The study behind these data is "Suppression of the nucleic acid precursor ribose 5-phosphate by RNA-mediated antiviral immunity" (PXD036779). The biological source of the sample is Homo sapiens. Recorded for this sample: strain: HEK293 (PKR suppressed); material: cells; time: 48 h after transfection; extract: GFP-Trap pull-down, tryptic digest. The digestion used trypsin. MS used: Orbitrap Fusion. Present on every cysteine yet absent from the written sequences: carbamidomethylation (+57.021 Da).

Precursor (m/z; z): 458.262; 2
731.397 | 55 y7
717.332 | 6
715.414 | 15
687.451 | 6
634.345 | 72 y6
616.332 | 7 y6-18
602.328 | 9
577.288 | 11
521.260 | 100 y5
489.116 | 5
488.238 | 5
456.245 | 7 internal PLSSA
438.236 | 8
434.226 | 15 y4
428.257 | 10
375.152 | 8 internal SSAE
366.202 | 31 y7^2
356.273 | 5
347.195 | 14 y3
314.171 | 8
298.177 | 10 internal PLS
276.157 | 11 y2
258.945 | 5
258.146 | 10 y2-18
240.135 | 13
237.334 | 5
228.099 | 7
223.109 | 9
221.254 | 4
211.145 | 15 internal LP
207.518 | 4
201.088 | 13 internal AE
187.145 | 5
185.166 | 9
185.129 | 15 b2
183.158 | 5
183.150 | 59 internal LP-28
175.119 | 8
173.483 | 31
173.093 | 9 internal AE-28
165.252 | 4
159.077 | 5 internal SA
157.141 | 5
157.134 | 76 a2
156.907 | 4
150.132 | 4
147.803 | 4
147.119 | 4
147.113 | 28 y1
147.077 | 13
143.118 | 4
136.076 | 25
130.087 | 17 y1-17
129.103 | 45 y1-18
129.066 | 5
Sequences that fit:
* ALPLSSAEK (confidence 99%)
Mods: none | Molecular formula: C40H70N10O14 | Calculated mass: 914.5073 Da | Bonds covered: 7 of 8 | Taxon: Homo sapiens